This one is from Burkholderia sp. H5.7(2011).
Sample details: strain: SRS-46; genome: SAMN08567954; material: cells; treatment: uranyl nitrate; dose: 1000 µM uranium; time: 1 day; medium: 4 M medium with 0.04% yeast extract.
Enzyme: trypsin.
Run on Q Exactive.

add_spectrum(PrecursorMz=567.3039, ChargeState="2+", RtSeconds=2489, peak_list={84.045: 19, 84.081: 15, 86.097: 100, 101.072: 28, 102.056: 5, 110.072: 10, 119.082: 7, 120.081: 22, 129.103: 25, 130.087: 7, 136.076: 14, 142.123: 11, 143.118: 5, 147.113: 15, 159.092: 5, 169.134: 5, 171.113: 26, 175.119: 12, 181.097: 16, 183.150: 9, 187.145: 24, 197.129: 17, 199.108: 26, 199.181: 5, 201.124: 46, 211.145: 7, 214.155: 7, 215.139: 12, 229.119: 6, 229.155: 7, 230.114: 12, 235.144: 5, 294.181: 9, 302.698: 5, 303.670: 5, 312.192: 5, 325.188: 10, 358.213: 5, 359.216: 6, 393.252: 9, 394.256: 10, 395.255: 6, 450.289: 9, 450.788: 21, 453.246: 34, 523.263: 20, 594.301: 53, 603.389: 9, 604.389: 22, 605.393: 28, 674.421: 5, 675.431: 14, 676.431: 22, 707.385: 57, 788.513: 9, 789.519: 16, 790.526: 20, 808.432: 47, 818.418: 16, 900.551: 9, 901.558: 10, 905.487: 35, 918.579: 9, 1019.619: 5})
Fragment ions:
imm. L/I 86.097
imm. F 120.081
PT-CO internal 171.113
y1 175.119
PT-H2O internal 181.097
LP-CO internal 183.150
TL-CO internal 187.145
TL-H2O internal 197.129
PT internal 199.108
a2 201.124
LP internal 211.145
TL internal 215.139
b2 229.119
LPT-H2O internal 294.181
LPT internal 312.192
y8²⁺ 453.246
y4 523.263
y5 594.301
y6 707.385
y7 808.432
y8 905.487
Proposed sequence: DLPTLASNFR
Probability correct: 99%
Mods: none | Backbone bonds with an ion: 6 of 9 | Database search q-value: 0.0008 | Source protein: Carbamoyl phosphate synthase small chain (carA, A0AA88Z2M7) | Protein positions: 87-96 | Precursor neutral mass: 1132.593 Da | Residues whose order the peaks leave open: D1-L2, S7-F9